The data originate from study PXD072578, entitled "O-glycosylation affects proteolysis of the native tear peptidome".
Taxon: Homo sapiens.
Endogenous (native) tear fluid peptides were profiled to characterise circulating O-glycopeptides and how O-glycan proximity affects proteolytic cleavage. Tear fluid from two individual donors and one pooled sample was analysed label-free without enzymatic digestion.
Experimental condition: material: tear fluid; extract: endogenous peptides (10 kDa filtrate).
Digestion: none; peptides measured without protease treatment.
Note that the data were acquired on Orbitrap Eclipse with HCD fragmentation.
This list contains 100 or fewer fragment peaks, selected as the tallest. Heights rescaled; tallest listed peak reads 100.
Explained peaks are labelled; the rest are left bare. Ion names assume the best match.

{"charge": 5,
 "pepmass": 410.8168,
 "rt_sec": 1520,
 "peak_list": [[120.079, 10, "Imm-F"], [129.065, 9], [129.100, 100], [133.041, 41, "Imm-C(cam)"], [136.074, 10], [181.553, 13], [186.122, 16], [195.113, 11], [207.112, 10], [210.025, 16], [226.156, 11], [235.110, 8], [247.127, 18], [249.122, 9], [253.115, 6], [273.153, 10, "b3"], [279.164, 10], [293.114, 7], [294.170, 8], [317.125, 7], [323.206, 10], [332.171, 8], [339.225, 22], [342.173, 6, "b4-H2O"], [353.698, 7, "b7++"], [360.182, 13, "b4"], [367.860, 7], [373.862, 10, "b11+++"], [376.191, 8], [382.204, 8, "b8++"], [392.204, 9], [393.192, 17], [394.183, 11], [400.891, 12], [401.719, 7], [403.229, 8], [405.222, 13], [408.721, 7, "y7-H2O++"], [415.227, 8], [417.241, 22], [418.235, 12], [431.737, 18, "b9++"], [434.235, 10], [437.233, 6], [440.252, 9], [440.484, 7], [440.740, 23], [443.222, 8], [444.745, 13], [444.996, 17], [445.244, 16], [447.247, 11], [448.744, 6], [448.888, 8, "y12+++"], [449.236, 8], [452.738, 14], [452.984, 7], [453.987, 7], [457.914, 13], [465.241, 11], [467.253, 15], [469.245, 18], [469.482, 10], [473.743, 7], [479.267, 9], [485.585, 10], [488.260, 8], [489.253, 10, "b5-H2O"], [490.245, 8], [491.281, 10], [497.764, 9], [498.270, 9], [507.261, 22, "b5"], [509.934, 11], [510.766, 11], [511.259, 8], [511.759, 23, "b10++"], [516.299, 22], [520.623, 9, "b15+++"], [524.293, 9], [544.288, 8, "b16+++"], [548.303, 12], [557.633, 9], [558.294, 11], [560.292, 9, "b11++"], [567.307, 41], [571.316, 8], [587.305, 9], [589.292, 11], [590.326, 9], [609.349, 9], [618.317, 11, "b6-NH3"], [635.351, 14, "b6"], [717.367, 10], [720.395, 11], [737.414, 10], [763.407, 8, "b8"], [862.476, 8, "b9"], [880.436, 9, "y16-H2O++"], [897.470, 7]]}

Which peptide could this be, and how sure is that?
* SGKSFKAGVC[Carbamidomethyl]PPKKSAQC[Carbamidomethyl]L (99%)

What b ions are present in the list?
b3, b4, b5, b6, b7, b8, b9, b10, b11, b15 and b16.

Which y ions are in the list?
y12.

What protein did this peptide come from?
Antileukoproteinase (SLPI, P03973), residues 26 to 44.